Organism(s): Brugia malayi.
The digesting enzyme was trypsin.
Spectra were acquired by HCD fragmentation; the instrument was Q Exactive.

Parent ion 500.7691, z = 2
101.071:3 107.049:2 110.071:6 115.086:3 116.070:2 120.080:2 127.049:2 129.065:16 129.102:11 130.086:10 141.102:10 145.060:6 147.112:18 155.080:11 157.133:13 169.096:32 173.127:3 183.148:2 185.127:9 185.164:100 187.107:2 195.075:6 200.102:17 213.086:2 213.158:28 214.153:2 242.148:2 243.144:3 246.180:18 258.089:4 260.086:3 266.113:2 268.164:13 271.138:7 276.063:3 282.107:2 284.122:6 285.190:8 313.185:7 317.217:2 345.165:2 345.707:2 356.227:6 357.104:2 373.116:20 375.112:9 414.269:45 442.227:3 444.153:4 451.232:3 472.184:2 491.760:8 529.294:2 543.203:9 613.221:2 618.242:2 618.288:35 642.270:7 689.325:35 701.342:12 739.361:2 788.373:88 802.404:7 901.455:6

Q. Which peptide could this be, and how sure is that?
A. VLSGDDPAVK
Posterior probability: 0.99

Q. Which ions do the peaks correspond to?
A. 147.112 is y1, 246.180 is y2, 317.217 is y3, 414.269 is y4, 529.294 is y5, 701.342 is y7, 788.373 is y8, 901.455 is y9, 451.232 is y9++, 213.158 is b2, 129.102 is y1-H2O, 130.086 is y1-NH3, 442.227 is y9-H2O++, 185.164 is a2, 491.760 is prec-H2O++, 127.049 is SG-H2O internal, 141.102 is PA-CO internal, 145.060 is SG internal, 169.096 is PA internal, 213.086 is DP internal, 260.086 is SGD internal, 268.164 is PAV internal, 284.122 is DPA internal, 375.112 is SGDD internal
Likely interfering peptide: AGAIAPC[Carbamidomethyl]DVK (2+, m/z 501.26): 129.065 is b2, 200.102 is b3, 313.185 is b4, 618.288 is y5, 689.325 is y6, 802.404 is y7